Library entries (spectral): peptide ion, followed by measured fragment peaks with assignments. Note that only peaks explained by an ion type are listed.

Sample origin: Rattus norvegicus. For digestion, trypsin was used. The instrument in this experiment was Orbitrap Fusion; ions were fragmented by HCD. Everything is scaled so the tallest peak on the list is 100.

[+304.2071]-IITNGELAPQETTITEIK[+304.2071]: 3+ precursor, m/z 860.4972
<pre>
{305.215, 31} [whole tag]
{355.161, 60} [int PQE]
{418.299, 49} [b1]
{451.320, 100} [y1]
{456.209, 15} [int PQET]
{531.383, 37} [b2]
{564.404, 56} [y2]
{632.431, 15} [b3]
{693.446, 25} [y3]
{746.474, 12} [b4]
{794.494, 56} [y4]
{803.495, 16} [b5]
{904.542, 10} [a6]
{907.578, 9} [y5]
{932.537, 73} [b6]
{1045.621, 49} [b7]
{1116.658, 85} [b8]
</pre>
Estimated probability: 0.99

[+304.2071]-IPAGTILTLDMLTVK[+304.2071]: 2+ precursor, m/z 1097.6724
<pre>
{169.097, 1} [int PA]
{215.139, 1} [int TI]
{226.119, 3} [int PAG]
{305.214, 38} [whole tag]
{310.212, 1} [int TIL-H2O]
{327.166, 8} [int PAGT]
{328.223, 1} [int TIL]
{330.166, 2} [int TLD]
{360.159, 1} [int LDM]
{390.303, 56} [a1]
{418.298, 100} [b1]
{429.274, 2} [int TILT]
{440.250, 6} [int PAGTI]
{451.320, 32} [y1]
{515.351, 1} [b2]
{550.388, 11} [y2]
{553.334, 5} [y7-H2O^2]
{586.388, 5} [b3]
{643.410, 2} [b4]
{651.436, 16} [y3]
{726.447, 2} [b5-H2O]
{744.457, 7} [b5]
{764.520, 6} [y4]
{767.466, 1} [y11-H2O^2]
{829.547, 2} [a6]
{839.531, 2} [b6-H2O]
{857.542, 5} [b6]
{895.561, 7} [y5]
{970.625, 4} [b7]
{1010.588, 4} [y6]
{1053.662, 2} [b8-H2O]
{1071.675, 2} [b8]
{1123.671, 2} [y7]
{1224.718, 3} [y8]
{1225.723, 4} [y8 13C]
{1299.783, 2} [b10]
{1300.788, 4} [b10 13C]
{1337.805, 1} [y9]
{1430.826, 1} [b11]
{1777.049, 2} [y14]
</pre>
Estimated probability: 0.99

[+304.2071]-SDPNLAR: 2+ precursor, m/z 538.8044
<pre>
{158.092, 3} [y1-NH3]
{175.119, 17} [y1]
{212.103, 8} [int PN]
{229.130, 2} [y2-NH3]
{246.156, 2} [y2]
{305.214, 1} [whole tag]
{325.187, 6} [int PNL]
{342.214, 2} [y3-NH3]
{359.240, 1} [y3]
{392.246, 2} [b1]
{396.224, 3} [int PNLA]
{456.256, 2} [y4-NH3]
{489.262, 1} [b2-H2O]
{507.273, 34} [b2]
{553.309, 6} [y5-NH3]
{570.336, 100} [y5]
{604.326, 2} [b3]
{718.369, 9} [b4]
{803.458, 1} [a5]
{831.452, 2} [b5]
</pre>
Estimated probability: 0.99

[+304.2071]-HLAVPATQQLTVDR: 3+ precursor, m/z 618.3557
<pre>
{141.102, 13} [int PA-CO]
{158.092, 2} [y1-NH3]
{169.097, 13} [int PA]
{173.092, 2} [int AT]
{175.119, 27} [y1]
{197.128, 4} [int VP]
{201.123, 2} [int TV]
{221.640, 21} [b1^2]
{230.113, 4} [int TQ]
{242.150, 2} [int QL]
{252.134, 7} [int PAT-H2O]
{270.145, 7} [int PAT]
{273.119, 5} [y2-NH3]
{278.182, 59} [b2^2]
{290.146, 4} [y2]
{305.214, 11} [whole tag]
{313.701, 53} [b3^2]
{358.172, 4} [int TQQ]
{363.235, 7} [b4^2]
{372.187, 3} [y3-NH3]
{389.214, 5} [y3]
{398.203, 4} [int PATQ]
{414.278, 13} [a1]
{442.273, 100} [b1]
{490.262, 14} [y4]
{507.272, 2} [y9-H2O^2]
{526.261, 3} [int PATQQ]
{527.362, 4} [a2]
{555.357, 30} [b2]
{555.798, 6} [y10-H2O^2]
{564.803, 6} [y10^2]
{598.399, 5} [a3]
{603.345, 17} [y5]
{626.394, 53} [b3]
{697.467, 7} [a4]
{713.394, 3} [y6-H2O]
{714.377, 5} [y6-NH3]
{725.462, 24} [b4]
{731.403, 15} [y6]
{841.451, 2} [y7-H2O]
{842.435, 7} [y7-NH3]
{859.462, 11} [y7]
{960.510, 18} [y8]
{1013.535, 2} [y9-H2O]
{1031.546, 13} [y9]
{1110.590, 4} [y10-H2O]
{1111.578, 3} [y10-NH3]
{1128.599, 43} [y10]
</pre>
Estimated probability: 0.99

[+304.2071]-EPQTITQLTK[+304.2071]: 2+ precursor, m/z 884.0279
<pre>
{226.118, 9} [int PQ]
{305.214, 22} [whole tag]
{309.156, 6} [int PQT-H2O]
{327.166, 12} [int PQT]
{406.262, 25} [a1]
{434.257, 100} [b1]
{440.250, 6} [int PQTI]
{451.320, 31} [y1]
{552.367, 32} [y2]
{659.367, 14} [b3]
{665.451, 19} [y3]
{667.404, 4} [y9^2]
{669.356, 5} [int PQTITQ]
{732.423, 4} [a4]
{742.404, 4} [b4-H2O]
{760.415, 11} [b4]
{776.483, 3} [y4-NH3]
{793.510, 10} [y4]
{845.503, 3} [a5]
{855.488, 3} [b5-H2O]
{873.499, 9} [b5]
{875.022, 6} [precursor-H2O^2]
{894.557, 26} [y5]
{974.545, 3} [b6]
{1007.640, 8} [y6]
{1084.593, 3} [b7-H2O]
{1102.606, 7} [b7]
{1108.688, 8} [y7]
{1215.691, 4} [b8]
{1315.791, 3} [y9-H2O]
{1333.800, 25} [y9]
</pre>
Estimated probability: 0.99

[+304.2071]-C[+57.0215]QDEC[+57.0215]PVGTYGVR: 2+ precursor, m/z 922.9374
<pre>
{136.076, 12} [imm Y]
{158.092, 13} [y1-NH3]
{175.119, 57} [y1]
{305.214, 92} [whole tag]
{314.182, 21} [y3-NH3]
{331.209, 16} [y3]
{465.245, 41} [b1]
{477.244, 12} [y4-NH3]
{494.272, 23} [y4]
{595.318, 15} [y5]
{652.339, 21} [y6]
{708.329, 54} [b3]
{837.371, 44} [b4]
{848.462, 55} [y8]
{969.406, 14} [a5]
{997.402, 49} [b5]
{1008.492, 44} [y9]
{1137.533, 100} [y10]
{1193.524, 19} [b7]
{1252.557, 24} [y11]
{1380.622, 19} [y12]
</pre>
Estimated probability: 0.90